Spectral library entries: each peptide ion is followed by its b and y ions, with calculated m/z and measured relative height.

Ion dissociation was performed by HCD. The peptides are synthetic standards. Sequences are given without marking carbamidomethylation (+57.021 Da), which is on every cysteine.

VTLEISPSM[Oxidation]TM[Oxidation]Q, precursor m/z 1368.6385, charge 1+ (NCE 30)
147.076 7 y1
201.123 23 b2
294.112 98 y2
314.207 14 b3
395.159 94 y3
443.250 114 b4
542.195 74 y4
556.334 32 b5
629.227 49 y5
643.366 34 b6
726.280 999 y6
740.419 14 b7
813.312 330 y7
827.451 6 b8
926.396 35 y8
974.486 12 b9
1075.534 10 b10
1168.522 6 y10

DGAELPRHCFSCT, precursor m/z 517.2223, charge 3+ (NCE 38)
120.066 732 y1
173.056 999 b2
244.093 332 b3
280.096 236 y2
367.128 40 y3
373.135 231 b4
486.219 20 b5
518.735 118 b9++
532.724 103 y8++
583.272 28 b6
589.266 86 y9++
653.787 28 y10++
739.373 52 b7
876.432 71 b8
1064.440 203 y8

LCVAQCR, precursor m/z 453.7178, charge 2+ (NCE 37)
175.119 153 y1
274.122 265 b2
335.150 91 y2
373.190 22 b3
397.176 10 y6++
463.208 145 y3
534.245 876 y4
633.314 999 y5
793.344 451 y6

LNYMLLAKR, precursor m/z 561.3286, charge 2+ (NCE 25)
175.119 260 y1
228.134 999 b2
303.214 90 y2
366.233 26 y6++
374.251 305 y3
391.198 486 b3
447.765 800 y7++
487.335 545 y4
504.787 874 y8++
522.238 118 b4
600.419 679 y5
635.322 112 b5
731.460 556 y6
748.406 21 b6
819.443 21 b7
894.523 919 y7
1008.566 112 y8

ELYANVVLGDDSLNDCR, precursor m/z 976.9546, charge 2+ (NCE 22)
175.119 28 y1
243.134 70 b2
335.150 109 y2
406.197 94 b3
450.177 69 y3
477.234 63 b4
564.219 143 y4
591.277 96 b5
632.285 6 y11++
677.304 50 y5
681.820 4 y12++
690.346 388 b6
738.841 22 y13++
764.336 84 y6
774.360 38 y14++
789.414 300 b7
855.891 135 y15++
879.362 102 y7
902.498 220 b8
912.433 9 y16++
994.389 150 y8
1051.411 999 y9
1074.547 26 b10
1164.495 681 y10
1189.573 20 b11
1263.563 635 y11
1276.606 12 b12
1362.632 101 y12
1389.690 20 b13
1476.675 133 y13
1503.733 13 b14
1547.712 67 y14
1618.760 16 b15
1710.775 15 y15
1778.790 6 b16

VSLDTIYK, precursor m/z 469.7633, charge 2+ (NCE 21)
147.113 61 y1
187.108 599 b2
300.192 15 b3
310.176 67 y2
376.713 71 y6++
415.219 30 b4
420.229 44 y7++
423.260 11 y3
524.308 61 y4
629.350 15 b6
639.335 277 y5
752.419 915 y6
792.414 15 b7
839.451 999 y7